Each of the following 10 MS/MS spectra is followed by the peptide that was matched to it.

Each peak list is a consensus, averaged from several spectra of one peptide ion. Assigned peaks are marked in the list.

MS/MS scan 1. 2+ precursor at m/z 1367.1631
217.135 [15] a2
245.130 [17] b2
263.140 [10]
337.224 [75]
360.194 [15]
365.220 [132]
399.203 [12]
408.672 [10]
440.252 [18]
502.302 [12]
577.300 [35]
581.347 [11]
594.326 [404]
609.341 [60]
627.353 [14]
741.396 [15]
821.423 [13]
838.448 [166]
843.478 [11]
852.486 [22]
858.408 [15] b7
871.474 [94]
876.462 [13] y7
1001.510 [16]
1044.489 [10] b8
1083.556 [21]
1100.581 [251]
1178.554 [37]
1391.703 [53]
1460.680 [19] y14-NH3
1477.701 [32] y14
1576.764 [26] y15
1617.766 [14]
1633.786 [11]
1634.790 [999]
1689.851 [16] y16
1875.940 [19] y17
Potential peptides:
1) MLQEENIWIVGTAGEADHTLYQSK - 90%
Modified residues: none | Share of listed intensity explained: 7%

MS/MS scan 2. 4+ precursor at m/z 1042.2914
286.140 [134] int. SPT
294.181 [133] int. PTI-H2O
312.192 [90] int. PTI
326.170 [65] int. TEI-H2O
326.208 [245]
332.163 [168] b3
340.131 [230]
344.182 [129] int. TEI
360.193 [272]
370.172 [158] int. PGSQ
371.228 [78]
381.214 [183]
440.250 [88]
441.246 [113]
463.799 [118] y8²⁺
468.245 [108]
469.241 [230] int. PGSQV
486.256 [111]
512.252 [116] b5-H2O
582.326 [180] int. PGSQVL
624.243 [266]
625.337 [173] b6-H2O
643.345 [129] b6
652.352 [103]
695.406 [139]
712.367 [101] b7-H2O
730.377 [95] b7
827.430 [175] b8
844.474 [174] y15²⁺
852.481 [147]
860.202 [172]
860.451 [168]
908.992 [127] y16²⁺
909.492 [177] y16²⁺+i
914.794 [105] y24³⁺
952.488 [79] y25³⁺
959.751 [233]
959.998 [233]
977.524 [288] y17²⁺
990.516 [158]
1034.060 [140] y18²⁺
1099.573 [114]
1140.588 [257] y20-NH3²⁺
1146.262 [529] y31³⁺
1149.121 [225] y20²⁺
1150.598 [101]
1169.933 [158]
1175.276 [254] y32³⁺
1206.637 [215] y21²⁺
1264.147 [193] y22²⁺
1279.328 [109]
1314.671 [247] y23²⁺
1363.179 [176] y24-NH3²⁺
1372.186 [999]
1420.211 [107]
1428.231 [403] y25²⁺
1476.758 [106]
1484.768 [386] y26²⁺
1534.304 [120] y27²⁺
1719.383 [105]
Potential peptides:
1) LMSPTISPGSQVLINTDDTEIHEGIYALEDRNGLVVLR - 90%
Modified residues: none | Share of listed intensity explained: 56%

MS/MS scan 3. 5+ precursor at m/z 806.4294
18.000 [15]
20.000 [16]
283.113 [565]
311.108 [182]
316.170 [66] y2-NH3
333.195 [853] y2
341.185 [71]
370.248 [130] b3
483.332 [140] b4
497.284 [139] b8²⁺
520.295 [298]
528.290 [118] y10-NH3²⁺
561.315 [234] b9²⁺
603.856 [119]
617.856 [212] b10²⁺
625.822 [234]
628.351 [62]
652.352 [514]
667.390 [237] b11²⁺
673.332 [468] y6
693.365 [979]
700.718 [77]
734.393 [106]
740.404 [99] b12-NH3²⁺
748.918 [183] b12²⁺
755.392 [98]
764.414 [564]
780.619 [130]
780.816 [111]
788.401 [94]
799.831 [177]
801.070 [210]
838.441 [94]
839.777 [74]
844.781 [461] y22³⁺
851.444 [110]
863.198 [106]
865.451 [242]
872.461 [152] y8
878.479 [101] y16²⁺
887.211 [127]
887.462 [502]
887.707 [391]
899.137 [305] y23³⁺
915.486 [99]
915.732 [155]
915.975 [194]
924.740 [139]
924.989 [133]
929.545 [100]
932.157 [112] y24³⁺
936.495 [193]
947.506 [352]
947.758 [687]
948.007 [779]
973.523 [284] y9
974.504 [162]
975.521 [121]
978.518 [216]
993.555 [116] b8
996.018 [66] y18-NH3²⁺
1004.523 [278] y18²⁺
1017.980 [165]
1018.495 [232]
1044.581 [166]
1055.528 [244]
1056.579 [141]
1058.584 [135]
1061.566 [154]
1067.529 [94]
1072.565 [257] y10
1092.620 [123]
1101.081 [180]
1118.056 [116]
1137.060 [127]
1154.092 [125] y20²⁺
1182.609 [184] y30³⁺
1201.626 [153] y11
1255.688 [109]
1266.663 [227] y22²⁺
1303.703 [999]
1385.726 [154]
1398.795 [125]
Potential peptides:
1) LQKLPHFEQLVYPQWLHDLQQGKEVTAKPAGDWK - 99%
Modified residues: none | Share of listed intensity explained: 31%

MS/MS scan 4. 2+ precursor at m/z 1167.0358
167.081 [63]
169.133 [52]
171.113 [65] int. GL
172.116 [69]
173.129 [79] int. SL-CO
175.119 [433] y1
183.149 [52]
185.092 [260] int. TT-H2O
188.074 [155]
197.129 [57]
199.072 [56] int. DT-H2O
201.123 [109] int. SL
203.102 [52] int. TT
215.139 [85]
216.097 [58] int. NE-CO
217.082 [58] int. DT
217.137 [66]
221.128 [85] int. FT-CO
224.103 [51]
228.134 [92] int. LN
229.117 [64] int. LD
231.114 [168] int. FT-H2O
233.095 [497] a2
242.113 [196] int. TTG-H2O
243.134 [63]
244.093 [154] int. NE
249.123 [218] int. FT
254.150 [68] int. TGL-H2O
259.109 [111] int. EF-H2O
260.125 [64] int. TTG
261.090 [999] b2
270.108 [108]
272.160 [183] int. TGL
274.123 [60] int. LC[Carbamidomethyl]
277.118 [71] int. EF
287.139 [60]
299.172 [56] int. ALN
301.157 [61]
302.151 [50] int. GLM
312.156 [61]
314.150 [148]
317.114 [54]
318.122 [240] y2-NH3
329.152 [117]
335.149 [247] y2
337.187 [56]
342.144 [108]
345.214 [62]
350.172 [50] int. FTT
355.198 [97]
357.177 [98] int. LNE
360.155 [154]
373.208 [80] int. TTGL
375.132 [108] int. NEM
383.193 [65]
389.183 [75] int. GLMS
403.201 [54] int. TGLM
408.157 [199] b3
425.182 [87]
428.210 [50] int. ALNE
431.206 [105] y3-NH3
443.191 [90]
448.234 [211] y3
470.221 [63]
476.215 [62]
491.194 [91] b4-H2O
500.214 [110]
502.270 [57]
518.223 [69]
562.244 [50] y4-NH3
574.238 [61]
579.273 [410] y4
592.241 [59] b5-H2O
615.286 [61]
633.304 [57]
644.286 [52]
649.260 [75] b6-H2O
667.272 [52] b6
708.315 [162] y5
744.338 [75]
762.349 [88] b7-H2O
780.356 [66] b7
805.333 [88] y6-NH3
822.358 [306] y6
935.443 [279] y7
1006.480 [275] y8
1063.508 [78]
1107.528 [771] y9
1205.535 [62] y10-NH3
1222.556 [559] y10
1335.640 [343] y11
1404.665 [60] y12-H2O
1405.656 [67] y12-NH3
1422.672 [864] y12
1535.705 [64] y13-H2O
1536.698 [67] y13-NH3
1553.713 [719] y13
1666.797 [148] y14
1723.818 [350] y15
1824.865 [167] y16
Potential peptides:
1) MEFTTGLMSLDTALNEMLC[Carbamidomethyl]R - 99%
Modified residues: carbamidomethylation on C19 | Share of listed intensity explained: 81%

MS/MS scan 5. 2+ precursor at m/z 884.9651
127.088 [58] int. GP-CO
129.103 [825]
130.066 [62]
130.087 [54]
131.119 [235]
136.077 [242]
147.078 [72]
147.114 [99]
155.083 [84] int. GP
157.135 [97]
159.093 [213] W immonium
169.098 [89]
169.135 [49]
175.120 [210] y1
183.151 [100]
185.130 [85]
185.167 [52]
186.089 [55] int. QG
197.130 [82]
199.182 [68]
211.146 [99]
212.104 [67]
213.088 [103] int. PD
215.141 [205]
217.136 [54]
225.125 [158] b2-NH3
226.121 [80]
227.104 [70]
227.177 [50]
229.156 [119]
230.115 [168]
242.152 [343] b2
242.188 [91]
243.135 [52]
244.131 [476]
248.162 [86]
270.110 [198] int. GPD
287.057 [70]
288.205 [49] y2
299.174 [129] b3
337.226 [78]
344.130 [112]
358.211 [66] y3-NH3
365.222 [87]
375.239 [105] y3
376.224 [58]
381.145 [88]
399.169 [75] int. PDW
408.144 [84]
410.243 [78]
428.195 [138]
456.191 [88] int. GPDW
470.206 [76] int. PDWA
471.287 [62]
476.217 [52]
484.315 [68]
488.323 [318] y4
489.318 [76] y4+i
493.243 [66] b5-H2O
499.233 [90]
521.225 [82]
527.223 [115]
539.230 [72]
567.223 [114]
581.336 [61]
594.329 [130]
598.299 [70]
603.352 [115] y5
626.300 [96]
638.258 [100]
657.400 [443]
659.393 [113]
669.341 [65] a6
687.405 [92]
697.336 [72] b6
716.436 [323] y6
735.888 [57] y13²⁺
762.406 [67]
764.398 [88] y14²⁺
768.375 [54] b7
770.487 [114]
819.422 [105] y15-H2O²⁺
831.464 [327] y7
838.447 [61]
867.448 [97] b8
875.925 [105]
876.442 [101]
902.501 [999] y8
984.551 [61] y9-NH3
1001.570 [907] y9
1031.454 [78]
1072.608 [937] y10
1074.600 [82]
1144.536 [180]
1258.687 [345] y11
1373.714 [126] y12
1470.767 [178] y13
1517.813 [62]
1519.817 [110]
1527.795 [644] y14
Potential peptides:
1) LQGPDWAVADLDLSLR - 99%
Modified residues: none | Share of listed intensity explained: 52%

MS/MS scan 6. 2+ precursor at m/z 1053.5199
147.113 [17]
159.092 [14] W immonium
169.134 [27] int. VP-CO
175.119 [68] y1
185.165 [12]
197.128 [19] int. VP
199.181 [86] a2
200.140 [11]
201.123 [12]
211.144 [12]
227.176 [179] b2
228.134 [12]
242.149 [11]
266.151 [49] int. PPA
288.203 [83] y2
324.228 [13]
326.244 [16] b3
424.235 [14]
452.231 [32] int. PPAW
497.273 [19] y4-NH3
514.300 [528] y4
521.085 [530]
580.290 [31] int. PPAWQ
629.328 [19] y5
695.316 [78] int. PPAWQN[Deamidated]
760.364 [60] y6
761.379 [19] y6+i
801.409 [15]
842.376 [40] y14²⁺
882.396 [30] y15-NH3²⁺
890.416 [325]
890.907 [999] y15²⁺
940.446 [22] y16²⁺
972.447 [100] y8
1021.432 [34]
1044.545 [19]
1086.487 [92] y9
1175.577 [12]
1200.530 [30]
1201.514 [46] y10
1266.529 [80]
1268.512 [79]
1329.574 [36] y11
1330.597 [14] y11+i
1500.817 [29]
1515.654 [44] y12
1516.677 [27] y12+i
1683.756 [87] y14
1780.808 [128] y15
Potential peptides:
1) LLVPPAWQN[Deamidated]NPDMDPELR - 98%
Modified residues: deamidation on N9 | Share of listed intensity explained: 70%

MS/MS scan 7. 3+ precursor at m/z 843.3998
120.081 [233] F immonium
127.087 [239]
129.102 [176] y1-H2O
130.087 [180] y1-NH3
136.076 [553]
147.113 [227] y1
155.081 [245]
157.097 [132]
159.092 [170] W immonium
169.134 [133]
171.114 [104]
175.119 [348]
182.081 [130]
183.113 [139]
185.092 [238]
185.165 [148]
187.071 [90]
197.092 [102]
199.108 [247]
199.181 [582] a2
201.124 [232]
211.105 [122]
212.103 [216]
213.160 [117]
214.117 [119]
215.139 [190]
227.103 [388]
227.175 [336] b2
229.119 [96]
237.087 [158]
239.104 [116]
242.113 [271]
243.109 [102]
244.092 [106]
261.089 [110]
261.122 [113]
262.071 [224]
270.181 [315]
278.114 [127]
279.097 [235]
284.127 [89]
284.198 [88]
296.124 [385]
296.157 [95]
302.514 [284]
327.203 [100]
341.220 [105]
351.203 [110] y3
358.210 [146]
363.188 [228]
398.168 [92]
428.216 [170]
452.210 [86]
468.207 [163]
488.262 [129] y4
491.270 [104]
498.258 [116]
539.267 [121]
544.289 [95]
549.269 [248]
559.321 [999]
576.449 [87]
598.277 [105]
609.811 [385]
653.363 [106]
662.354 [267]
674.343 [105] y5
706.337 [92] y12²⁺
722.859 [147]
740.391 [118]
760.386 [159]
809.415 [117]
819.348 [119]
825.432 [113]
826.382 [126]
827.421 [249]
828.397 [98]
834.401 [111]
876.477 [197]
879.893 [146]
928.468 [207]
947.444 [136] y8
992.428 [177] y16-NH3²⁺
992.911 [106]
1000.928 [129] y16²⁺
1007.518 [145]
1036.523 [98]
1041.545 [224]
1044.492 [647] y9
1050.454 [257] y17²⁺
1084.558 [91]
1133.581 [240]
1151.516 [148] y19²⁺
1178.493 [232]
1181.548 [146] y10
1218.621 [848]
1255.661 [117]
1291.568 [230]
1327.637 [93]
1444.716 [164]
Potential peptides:
1) LLTTVQDC[Carbamidomethyl]WVMHPGESWHGFK - 99%
Modified residues: carbamidomethylation on C8 | Share of listed intensity explained: 21%

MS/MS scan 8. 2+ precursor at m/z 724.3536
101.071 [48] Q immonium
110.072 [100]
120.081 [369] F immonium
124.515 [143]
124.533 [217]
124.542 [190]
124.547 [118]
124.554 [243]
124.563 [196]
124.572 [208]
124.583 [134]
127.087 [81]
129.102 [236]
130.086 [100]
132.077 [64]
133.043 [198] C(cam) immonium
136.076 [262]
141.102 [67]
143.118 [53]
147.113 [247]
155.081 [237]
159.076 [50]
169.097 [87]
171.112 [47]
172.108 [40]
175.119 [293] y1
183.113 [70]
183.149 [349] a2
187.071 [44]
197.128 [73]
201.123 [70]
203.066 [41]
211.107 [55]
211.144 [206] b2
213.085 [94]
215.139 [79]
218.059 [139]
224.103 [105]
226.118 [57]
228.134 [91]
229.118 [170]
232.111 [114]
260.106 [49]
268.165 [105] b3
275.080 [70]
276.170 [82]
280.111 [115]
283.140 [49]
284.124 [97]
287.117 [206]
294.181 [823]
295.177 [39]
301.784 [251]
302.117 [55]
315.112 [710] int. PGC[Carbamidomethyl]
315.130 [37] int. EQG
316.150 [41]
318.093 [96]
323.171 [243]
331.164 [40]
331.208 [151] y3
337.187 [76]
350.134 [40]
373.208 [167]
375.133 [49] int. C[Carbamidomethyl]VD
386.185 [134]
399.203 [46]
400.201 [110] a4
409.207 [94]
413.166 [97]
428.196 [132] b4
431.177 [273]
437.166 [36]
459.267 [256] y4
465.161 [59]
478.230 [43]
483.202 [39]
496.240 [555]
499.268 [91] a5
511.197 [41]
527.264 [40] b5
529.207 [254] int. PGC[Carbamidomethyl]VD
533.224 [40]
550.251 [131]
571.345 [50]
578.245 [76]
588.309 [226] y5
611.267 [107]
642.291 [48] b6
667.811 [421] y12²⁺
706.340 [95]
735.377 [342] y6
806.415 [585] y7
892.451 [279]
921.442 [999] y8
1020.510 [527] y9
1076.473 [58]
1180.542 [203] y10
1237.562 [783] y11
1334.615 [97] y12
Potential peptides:
1) LPGC[Carbamidomethyl]VDAFEQGVR - 99%
Modified residues: carbamidomethylation on C4 | Share of listed intensity explained: 46%

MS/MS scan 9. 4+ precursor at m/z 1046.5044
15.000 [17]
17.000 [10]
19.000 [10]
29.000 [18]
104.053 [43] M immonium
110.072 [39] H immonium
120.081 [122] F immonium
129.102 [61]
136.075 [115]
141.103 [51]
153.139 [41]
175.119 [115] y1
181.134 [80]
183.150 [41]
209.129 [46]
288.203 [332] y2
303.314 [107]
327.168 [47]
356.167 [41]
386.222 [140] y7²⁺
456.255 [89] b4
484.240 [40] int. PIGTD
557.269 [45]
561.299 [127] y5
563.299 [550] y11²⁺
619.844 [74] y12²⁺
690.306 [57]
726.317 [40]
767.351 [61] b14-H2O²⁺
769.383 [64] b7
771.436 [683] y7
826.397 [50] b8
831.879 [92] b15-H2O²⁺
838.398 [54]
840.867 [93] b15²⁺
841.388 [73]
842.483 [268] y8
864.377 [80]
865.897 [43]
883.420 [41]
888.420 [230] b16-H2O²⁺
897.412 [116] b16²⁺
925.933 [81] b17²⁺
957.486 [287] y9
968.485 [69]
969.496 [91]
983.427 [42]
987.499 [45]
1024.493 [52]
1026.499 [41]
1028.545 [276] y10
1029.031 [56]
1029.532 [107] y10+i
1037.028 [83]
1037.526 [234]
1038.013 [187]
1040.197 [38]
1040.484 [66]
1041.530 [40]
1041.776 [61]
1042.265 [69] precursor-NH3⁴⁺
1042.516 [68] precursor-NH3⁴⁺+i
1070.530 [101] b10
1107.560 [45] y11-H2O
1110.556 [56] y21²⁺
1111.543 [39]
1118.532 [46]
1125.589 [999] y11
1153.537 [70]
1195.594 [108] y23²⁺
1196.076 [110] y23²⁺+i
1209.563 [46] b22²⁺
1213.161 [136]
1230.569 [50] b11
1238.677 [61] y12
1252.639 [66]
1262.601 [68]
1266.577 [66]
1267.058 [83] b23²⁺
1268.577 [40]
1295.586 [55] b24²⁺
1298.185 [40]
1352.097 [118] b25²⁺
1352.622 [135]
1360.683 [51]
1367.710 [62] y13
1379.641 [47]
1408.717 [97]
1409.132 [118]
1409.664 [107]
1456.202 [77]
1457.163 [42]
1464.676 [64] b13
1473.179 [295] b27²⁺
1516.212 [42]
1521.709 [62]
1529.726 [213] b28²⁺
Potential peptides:
1) LRGEPSEGMLC[Carbamidomethyl]SFSELGISDDHN[Deamidated]GIIELPADAPIGTDIR - 99%
Modified residues: carbamidomethylation on C11 and deamidation on N23 | Share of listed intensity explained: 65%

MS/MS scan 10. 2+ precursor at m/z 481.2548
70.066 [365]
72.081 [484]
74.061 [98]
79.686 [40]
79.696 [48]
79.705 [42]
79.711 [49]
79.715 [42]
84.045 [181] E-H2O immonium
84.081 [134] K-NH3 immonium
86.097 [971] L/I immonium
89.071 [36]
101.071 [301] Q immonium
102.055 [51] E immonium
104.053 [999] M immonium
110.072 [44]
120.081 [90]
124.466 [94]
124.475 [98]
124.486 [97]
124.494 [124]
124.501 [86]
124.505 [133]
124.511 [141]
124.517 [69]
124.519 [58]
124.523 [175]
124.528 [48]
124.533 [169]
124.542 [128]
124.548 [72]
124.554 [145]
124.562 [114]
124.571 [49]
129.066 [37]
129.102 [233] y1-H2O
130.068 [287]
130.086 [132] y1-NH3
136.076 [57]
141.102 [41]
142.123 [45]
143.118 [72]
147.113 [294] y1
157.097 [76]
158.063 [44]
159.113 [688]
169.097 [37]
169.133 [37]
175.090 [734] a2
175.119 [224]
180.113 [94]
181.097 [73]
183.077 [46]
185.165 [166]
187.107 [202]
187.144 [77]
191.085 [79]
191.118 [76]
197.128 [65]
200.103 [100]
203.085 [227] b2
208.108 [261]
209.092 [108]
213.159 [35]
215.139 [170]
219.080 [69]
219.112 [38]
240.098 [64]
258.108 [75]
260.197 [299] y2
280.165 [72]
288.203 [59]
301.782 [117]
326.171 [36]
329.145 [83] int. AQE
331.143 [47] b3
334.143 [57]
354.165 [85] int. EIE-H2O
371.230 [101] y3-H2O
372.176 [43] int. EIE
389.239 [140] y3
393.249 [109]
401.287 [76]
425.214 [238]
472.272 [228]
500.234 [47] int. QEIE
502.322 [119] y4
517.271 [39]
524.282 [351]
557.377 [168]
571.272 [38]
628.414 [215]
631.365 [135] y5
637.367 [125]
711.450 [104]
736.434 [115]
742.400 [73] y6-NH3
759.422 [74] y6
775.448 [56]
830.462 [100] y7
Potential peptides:
1) MAQEIELK - 99%
Modified residues: none | Share of listed intensity explained: 39%

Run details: The sample was obtained from Escherichia coli. Fragmentation was done with HCD.